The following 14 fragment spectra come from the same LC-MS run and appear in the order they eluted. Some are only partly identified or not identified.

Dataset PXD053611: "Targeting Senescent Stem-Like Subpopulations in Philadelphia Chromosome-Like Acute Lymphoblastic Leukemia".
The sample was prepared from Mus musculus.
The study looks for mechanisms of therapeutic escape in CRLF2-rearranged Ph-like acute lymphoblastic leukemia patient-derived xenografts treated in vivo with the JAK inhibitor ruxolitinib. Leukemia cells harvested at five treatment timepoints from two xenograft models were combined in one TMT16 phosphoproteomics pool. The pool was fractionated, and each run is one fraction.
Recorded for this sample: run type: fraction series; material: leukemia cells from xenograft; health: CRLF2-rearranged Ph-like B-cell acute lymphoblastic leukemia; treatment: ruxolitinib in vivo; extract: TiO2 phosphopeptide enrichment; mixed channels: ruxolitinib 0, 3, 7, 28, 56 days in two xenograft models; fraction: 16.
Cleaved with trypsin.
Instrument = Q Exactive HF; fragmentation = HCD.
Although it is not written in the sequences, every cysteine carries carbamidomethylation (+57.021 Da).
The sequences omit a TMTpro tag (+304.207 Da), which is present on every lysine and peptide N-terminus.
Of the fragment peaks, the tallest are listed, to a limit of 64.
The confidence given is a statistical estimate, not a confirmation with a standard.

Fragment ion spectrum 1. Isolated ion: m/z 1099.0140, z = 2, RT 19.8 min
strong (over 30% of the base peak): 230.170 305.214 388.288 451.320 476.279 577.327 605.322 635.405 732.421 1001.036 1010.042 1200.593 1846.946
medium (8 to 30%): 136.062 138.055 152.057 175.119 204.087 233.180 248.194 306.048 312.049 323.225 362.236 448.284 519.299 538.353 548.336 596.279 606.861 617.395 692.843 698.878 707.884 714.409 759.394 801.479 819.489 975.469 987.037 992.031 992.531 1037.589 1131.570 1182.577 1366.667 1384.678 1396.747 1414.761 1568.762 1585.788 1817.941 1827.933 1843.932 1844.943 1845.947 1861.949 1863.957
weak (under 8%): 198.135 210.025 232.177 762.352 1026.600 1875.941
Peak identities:
intact tag 305.214
b1 362.236
a2 448.284
y1 451.320
b2 476.279
y2 538.353
a3 577.327
b3 605.322
y3-H2O 617.395
y3 635.405
b5 759.394
y5-H3PO4 801.479
b7 975.469
b8 1131.570
b9-H3PO4 1200.593
Rank 1: GNEPGSERS[Phospho]PS[Phospho]PSK
Conf.: firm, 98%
Alternatives: nothing close
PTMs: phosphorylation on S9 and phosphorylation on S11 | Calculated monoisotopic mass: 2196.0110 Da | Precursor mass error: +1.1 ppm | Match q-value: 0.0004 | Source protein: Regulation of nuclear pre-mRNA domain-containing protein 2 (Rprd2, Q6NXI6) | Location: 939-952

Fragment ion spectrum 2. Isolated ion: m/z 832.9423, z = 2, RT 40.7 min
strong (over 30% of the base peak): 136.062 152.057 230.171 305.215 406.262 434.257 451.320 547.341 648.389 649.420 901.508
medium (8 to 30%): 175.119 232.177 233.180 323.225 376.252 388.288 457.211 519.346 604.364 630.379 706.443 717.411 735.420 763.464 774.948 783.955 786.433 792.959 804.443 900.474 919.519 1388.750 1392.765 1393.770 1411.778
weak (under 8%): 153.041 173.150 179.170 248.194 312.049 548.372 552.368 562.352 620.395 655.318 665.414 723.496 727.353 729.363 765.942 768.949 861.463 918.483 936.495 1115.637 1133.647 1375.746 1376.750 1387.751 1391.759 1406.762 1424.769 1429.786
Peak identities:
intact tag 305.215
a1 406.262
b1 434.257
y1 451.320
a2 519.346
b2 547.341
y2 552.368
a3 620.395
b3-H2O 630.379
b3 648.389
y3 649.420
y4 706.443
b4-H2O 717.411
b4 735.420
y5 763.464
prec-H3PO4^2+ 783.955
b5-H3PO4 804.443
b6-H3PO4 861.463
b7-H3PO4 918.483
y7-H3PO4 919.519
y9-H3PO4 1133.647
Rank 1: ELTSS[Phospho]GGPTK
Conf.: good, 95%
Alternatives: nothing close
PTMs: phosphorylation on S5 | Calculated monoisotopic mass: 1663.8679 Da | Precursor mass error: +1.3 ppm | Source protein: Nucleoporin SEH1 (Seh1l, Q8R2U0) | Location: 256-265

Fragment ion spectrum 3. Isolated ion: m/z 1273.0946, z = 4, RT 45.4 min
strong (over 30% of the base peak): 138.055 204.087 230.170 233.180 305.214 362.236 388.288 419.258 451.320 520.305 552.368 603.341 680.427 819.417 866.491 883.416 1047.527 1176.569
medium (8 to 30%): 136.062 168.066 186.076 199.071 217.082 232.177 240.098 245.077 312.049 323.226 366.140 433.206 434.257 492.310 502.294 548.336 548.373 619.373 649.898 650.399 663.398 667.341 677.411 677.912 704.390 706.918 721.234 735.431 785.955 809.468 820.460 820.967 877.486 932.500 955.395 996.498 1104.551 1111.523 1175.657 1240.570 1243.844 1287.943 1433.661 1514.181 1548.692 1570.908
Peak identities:
intact tag 305.214
b1 362.236
b2 419.258
y1 451.320
a3 492.310
b3-H2O 502.294
b3 520.305
y2 552.368
internal KGE 619.373
y6^2+ 649.898
y6^2+ iso1 650.399
y3-NH3 663.398
y3 680.427
y7^2+ 706.918
y8^2+ 735.431
y9^2+ 785.955
y4 809.468
y10-H2O^2+ 820.460
y10-H2O^2+ iso1 820.967
y5 866.491
y11-H2O^2+ 877.486
y9 1570.908
Rank 1: GGTMT[Phospho]DLDEQDDESMETTGKDEDENSTGNKGEQTK
Conf.: fair, 65%
Alternatives: GGTMTDLDEQDDESMETTGKDEDENS[Phospho]TGNKGEQTK (speculative, 20%); none of these (speculative, 15%)
Source protein: SWI/SNF complex subunit SMARCC2 (Smarcc2, Q6PDG5) | Location: 374-408

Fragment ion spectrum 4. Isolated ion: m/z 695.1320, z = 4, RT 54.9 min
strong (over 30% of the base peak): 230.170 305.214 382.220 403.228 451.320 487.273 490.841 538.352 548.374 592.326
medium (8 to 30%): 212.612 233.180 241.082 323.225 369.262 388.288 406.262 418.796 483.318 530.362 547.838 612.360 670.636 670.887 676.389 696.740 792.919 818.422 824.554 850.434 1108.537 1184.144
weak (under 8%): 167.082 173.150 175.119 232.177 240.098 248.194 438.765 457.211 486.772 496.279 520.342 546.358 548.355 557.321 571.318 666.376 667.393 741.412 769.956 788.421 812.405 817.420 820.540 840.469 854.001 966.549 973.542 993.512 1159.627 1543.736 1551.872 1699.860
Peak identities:
intact tag 305.214
b5^2+ 403.228
b1 406.262
y1 451.320
b7-H3PO4^2+ 487.273
y3^2+ 490.841
y2-H2O 530.362
y4^2+ 548.355
y2 548.374
b9-H3PO4^2+ 571.318
b3 592.326
prec-H3PO4^4+ 670.636
prec-H3PO4^4+ iso1 670.887
y9^2+ 769.956
b5-NH3 788.421
b14-H3PO4^2+ 792.919
b15-H3PO4^2+ 850.434
y11^2+ 854.001
b7-H3PO4 973.542
b15-H3PO4 1699.860
Rank 1: TADGRVS[Phospho]PAGGTLDDKPK
Conf.: firm, 99%
Alternatives: nothing close
PTMs: phosphorylation on S7 | Calculated monoisotopic mass: 2776.4942 Da | Precursor mass error: +1.7 ppm | Source protein: HMG box transcription factor BBX (Bbx, Q8VBW5) | Location: 805-822

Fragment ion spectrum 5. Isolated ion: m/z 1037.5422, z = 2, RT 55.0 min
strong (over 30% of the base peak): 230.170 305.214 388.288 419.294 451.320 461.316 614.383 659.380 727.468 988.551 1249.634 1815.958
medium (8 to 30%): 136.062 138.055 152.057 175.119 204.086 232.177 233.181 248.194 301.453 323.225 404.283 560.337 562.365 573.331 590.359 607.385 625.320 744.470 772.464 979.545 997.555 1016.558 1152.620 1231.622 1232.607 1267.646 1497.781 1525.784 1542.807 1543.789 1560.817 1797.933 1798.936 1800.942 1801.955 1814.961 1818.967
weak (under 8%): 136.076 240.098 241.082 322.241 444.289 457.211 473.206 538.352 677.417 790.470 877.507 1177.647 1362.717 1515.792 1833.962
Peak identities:
imm(Y) 136.076
intact tag 305.214
y1 451.320
b1 461.316
a2 562.365
b2-NH3 573.331
b2 590.359
y2 614.383
b9-H3PO4^2+ 625.320
b3-H2O 659.380
y3 727.468
b4-H2O 772.464
b4 790.470
b5 877.507
prec-H3PO4^2+ 988.551
y6 1016.558
b9-H3PO4 1249.634
b10-H3PO4 1362.717
y11-H3PO4 1515.792
b11-H3PO4 1525.784
Rank 1: RESLST[Phospho]SSDLYK
Conf.: fair, 80%
Alternatives: RESLSTSS[Phospho]DLYK (speculative, 5%)
Source protein: Pumilio homolog 2 (Pum2, Q80U58) | Location: 585-596

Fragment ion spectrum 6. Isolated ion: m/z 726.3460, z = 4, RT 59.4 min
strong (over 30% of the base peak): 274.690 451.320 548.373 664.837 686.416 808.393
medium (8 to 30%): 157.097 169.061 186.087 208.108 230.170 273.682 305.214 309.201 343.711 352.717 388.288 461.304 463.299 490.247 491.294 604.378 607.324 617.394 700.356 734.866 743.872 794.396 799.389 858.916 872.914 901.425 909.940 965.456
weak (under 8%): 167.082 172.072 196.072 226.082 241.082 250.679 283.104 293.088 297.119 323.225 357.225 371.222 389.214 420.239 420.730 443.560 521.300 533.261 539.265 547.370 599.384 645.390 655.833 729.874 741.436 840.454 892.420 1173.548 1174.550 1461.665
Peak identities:
internal NG 172.072
internal GQ 186.087
y2^2+ 274.690
intact tag 305.214
y3-H3PO4^2+ 309.201
y4-H3PO4^2+ 352.717
b3^2+ 371.222
b9^3+ 443.560
y1 451.320
a1 463.299
b1 491.294
b6^2+ 521.300
b12^3+ 539.265
y2 548.373
b2 604.378
b8^2+ 607.324
y3-H3PO4 617.394
b9-H2O^2+ 655.833
b9^2+ 664.837
b10^2+ 700.356
b11-H2O^2+ 734.866
b3 741.436
b11^2+ 743.872
b12-H2O^2+ 799.389
b12^2+ 808.393
b13^2+ 872.914
b14-H2O^2+ 892.420
b14^2+ 901.425
b15^2+ 965.456
Rank 1: WLHSGRGDDASEEGQNGSS[Phospho]PK
Conf.: firm, 99%
Alternatives: nothing close
PTMs: phosphorylation on S19 | Calculated monoisotopic mass: 2901.3540 Da | Precursor mass error: +0.3 ppm | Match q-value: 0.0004 | Source protein: Alpha-adducin (Add1, Q9QYC0) | Location: 447-467

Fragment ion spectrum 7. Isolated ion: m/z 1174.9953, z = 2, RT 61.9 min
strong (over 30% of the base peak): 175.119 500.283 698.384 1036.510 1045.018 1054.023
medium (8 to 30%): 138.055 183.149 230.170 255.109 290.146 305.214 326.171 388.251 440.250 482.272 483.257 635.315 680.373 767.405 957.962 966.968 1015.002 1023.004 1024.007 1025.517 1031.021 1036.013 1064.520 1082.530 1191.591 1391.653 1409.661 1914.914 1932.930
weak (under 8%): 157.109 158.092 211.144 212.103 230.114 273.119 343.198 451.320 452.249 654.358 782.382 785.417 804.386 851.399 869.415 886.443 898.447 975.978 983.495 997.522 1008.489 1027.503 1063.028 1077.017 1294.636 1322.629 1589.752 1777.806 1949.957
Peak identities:
y1-H2O 157.109
y1-NH3 158.092
y1 175.119
y2-NH3 273.119
y2 290.146
intact tag 305.214
internal PLD 326.171
b1 452.249
y4-H2O 482.272
y4-NH3 483.257
y4 500.283
y6-H2O 680.373
y6 698.384
y7-H3PO4 767.405
y8-H3PO4 898.447
y10-H3PO4 1082.530
Rank 1: M[Oxidation]S[Phospho]CFSRPSMS[Phospho]PTPLDR
Conf.: tentative, 55%
Alternatives: M[Oxidation]SCFS[Phospho]RPSMS[Phospho]PTPLDR (speculative, 35%)
Source protein: Serine/arginine repetitive matrix protein 2 (Srrm2, Q8BTI8) | Location: 2066-2081

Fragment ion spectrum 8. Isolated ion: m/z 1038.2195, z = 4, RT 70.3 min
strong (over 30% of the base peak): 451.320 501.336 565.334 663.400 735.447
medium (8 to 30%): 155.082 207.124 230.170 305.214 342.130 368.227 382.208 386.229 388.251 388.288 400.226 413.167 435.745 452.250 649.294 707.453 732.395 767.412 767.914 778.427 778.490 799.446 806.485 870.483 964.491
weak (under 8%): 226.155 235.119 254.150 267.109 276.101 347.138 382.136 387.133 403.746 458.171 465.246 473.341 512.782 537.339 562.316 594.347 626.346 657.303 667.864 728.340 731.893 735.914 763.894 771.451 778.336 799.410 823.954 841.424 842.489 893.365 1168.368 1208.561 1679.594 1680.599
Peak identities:
internal PG 155.082
internal PH-CO 207.124
internal PH 235.119
internal PGV 254.150
internal HE 267.109
internal QM[Oxidation] 276.101
intact tag 305.214
internal PED 342.130
internal M[Oxidation]QA 347.138
internal HED 382.136
internal PGVQ 382.208
b4^2+ 400.226
internal PEDA 413.167
b5^2+ 435.745
y1 451.320
b1 452.250
b2-CH4SO 501.336
b7^2+ 512.782
a2 537.339
b8^2+ 562.316
b2 565.334
b9^2+ 626.346
internal PEDAVH 649.294
internal PGVQM[Oxidation]Q 657.303
y3 663.400
b4-CH4SO 735.447
b11^2+ 763.894
a4 771.451
y4 778.427
b12^2+ 799.410
b4 799.446
b5-CH4SO 806.485
a5 842.489
b5 870.483
y6 964.491
y8 1208.561
Rank 1: M[Oxidation]LPHAPGVQM[Oxidation]QAIPEDAVHEDS[Phospho]GDEDGEDPDK
Conf.: good, 90%
Alternatives: nothing close
PTMs: oxidation on M1, oxidation on M10 and phosphorylation on S22 | Calculated monoisotopic mass: 4148.8477 Da | Precursor mass error: +0.3 ppm | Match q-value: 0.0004 | Source protein: Histone deacetylase 2 (Hdac2, P70288) | Location: 373-404

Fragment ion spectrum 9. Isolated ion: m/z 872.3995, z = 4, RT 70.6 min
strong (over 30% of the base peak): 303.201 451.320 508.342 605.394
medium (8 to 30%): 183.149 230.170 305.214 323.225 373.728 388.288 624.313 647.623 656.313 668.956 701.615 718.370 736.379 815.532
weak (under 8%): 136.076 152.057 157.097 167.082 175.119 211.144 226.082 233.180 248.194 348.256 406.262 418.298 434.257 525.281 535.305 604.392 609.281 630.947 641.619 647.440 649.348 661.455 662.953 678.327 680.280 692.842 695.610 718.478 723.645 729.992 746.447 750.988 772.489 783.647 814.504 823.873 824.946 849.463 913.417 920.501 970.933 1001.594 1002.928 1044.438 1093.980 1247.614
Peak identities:
imm(Y) 136.076
internal PL-CO 183.149
internal PL 211.144
y3^2+ 303.201
intact tag 305.214
b4^2+ 373.728
y1 451.320
y2 508.342
b7^2+ 525.281
y3 605.394
b9^2+ 656.313
b15^3+ 701.615
y4 718.478
b4 746.447
y5 815.532
b12-H3PO4^2+ 823.873
b15-H3PO4^2+ 1002.928
b9-CH4SO 1247.614
Rank 1: GRLDSSEM[Oxidation]DHS[Phospho]ENEDYTMSSPLPGK
Conf.: fair, 80%
Alternatives: GRLDSSEM[Oxidation]DHSENEDYTMSS[Phospho]PLPGK (speculative, 5%); none of these (speculative, 15%)
Source protein: Sister chromatid cohesion protein PDS5 homolog B (Pds5b, Q4VA53) | Location: 1172-1196

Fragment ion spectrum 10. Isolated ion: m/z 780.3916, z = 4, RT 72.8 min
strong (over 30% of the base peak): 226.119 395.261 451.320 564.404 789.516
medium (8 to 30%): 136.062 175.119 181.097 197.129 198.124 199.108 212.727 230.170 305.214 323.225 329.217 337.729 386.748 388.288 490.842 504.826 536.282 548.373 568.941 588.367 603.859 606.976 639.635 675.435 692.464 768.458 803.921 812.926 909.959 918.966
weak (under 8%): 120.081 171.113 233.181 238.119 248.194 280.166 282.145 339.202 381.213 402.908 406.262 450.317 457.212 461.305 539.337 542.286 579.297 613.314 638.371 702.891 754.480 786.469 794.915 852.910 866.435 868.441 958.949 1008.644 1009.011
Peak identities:
internal PT-CO 171.113
internal PT-H2O 181.097
internal VP 197.129
internal PQ-CO 198.124
internal PT 199.108
internal PQ 226.119
intact tag 305.214
internal PQL 339.202
y4-NH3^2+ 386.748
y4^2+ 395.261
y1 451.320
b3^2+ 504.826
b4-H3PO4^2+ 539.337
y2 564.404
b5-H3PO4^2+ 603.859
y3-NH3 675.435
y3 692.464
y4 789.516
b9-H3PO4^2+ 812.926
b9-H2O^2+ 852.910
b3 1008.644
Rank 1: KRDS[Phospho]ESESDET[Phospho]PTVPQLK
Conf.: tentative, 40%
Alternatives: KRDS[Phospho]ES[Phospho]ESDETPTVPQLK (speculative, 20%); KRDS[Phospho]ESES[Phospho]DETPTVPQLK (speculative, 20%); none of these (speculative, 20%)
Source protein: H/ACA ribonucleoprotein complex subunit DKC1 (Dkc1, Q9ESX5) | Location: 448-465

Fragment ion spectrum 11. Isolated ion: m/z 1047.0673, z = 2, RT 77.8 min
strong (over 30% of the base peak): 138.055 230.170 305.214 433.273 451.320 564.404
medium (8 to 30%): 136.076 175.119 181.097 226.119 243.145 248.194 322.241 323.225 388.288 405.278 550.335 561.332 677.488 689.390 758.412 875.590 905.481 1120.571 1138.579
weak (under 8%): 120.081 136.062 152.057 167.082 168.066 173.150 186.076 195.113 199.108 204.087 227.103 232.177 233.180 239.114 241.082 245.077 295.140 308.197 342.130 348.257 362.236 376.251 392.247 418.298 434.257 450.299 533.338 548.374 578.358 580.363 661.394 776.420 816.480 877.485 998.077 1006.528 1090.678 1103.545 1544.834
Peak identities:
imm(F) 120.081
internal PT-H2O 181.097
internal PT 199.108
intact tag 305.214
a1 405.278
b1 433.273
y1 451.320
a2 533.338
b2 561.332
y2 564.404
a3 661.394
y3 677.488
b3 689.390
b4-H3PO4 758.412
y5 875.590
b5-H3PO4 905.481
prec-H3PO4^2+ 998.077
b6-H3PO4 1006.528
y7 1090.678
b7-H3PO4 1120.571
b11-H3PO4 1544.834
Rank 1: QQQS[Phospho]FTNPTLIK
Conf.: fair, 80%
Alternatives: QQQSFT[Phospho]NPTLIK (speculative, 15%)
Source protein: Peroxisomal membrane protein PEX13 (Pex13, Q9D0K1) | Location: 353-364

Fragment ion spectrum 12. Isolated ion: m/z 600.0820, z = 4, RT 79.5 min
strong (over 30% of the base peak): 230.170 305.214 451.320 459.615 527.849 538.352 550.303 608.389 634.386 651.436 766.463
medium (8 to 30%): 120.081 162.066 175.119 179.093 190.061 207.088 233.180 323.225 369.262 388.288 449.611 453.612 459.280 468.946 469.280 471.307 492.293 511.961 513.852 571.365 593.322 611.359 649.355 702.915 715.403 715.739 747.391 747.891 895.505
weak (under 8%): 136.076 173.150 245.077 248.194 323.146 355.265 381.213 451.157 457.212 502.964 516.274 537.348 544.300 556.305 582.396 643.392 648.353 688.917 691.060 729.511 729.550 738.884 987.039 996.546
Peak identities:
imm(F) 120.081
intact tag 305.214
b1^2+ 369.262
y1 451.320
b3^2+ 471.307
b4^2+ 527.849
y2 538.352
b5^2+ 571.365
b7-H3PO4^2+ 634.386
y3 651.436
b8-H3PO4^2+ 702.915
y4 766.463
y5 895.505
Rank 1: KFGISGS[Phospho]HEDLSK
Conf.: good, 90%
Alternatives: KFGIS[Phospho]GSHEDLSK (speculative, 5%)
PTMs: phosphorylation on S7 | Calculated monoisotopic mass: 2396.2923 Da | Precursor mass error: +2.8 ppm | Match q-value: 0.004 | Source protein: Short transient receptor potential channel 6 (Trpc6, Q61143) | Location: 808-820

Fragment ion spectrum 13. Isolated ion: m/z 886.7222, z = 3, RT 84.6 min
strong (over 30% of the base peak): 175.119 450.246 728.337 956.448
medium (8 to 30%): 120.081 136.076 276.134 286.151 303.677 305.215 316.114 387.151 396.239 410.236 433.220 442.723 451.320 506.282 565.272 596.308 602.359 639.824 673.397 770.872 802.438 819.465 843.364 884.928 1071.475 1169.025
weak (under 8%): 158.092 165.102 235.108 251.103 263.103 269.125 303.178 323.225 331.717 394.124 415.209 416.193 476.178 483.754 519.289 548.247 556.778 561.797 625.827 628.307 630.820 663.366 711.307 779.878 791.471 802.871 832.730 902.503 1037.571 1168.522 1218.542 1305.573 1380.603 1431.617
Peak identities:
imm(F) 120.081
imm(Y) 136.076
y1-NH3 158.092
y1 175.119
internal SF 235.108
internal FD 263.103
internal FQ 276.134
y2-NH3 286.151
y2 303.178
intact tag 305.215
internal DYD 394.124
b5^2+ 410.236
y3-NH3 433.220
y3 450.246
b6^2+ 483.754
y4-NH3 548.247
y4 565.272
b3-NH3 602.359
b9-H3PO4^2+ 628.307
b4-NH3 673.397
y5-NH3 711.307
y5 728.337
a5 791.471
b5-NH3 802.438
b12-H3PO4^2+ 802.871
b5 819.465
y6 843.364
b6-CH4SO 902.503
y7 956.448
y8 1071.475
y9 1218.542
y10 1305.573
y12-H3PO4 1431.617
Rank 1: RSAAEM[Oxidation]YGS[Phospho]SFDLDYDFQR
Conf.: firm, 98%
Alternatives: nothing close
PTMs: oxidation on M6 and phosphorylation on S9 | Calculated monoisotopic mass: 2657.1430 Da | Precursor mass error: +0.7 ppm | Source protein: Isoform C1 of Heterogeneous nuclear ribonucleoproteins C1/C2 (Hnrnpc, Q9Z204-2) | Location: 99-117

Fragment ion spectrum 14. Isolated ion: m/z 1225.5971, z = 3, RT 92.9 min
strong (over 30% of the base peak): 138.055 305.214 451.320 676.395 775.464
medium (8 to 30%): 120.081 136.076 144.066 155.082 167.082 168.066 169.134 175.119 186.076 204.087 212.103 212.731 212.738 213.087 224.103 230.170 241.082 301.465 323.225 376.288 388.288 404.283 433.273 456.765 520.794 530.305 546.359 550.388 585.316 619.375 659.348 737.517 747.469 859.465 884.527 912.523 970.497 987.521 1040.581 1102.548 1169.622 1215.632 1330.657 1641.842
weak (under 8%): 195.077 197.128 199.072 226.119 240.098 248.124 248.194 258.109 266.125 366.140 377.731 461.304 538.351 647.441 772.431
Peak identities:
y1 175.119
intact tag 305.214
a1 376.288
b1 404.283
b6^2+ 456.765
b7^2+ 520.794
y4 530.305
b8^2+ 585.316
b3 619.375
y5 659.348
b4 676.395
a5 747.469
y6 772.431
b5 775.464
y7 859.465
a6 884.527
b6 912.523
y8-NH3 970.497
y8 987.521
b7 1040.581
y9 1102.548
b8 1169.622
y10 1215.632
y11 1330.657
y14 1641.842
Rank 1: VTNGVHQEPNTGSSPGS[Phospho]PTLDIDQSIEQLNR
Conf.: tentative, 40%
Alternatives: VTNGVHQEPNTGSS[Phospho]PGSPTLDIDQSIEQLNR (speculative, 35%); VTNGVHQEPNTGS[Phospho]SPGSPTLDIDQSIEQLNR (speculative, 15%); VTNGVHQEPNT[Phospho]GSSPGSPTLDIDQSIEQLNR (speculative, 10%)
Source protein: Tensin-3 (Tns3, Q5SSZ5) | Location: 674-704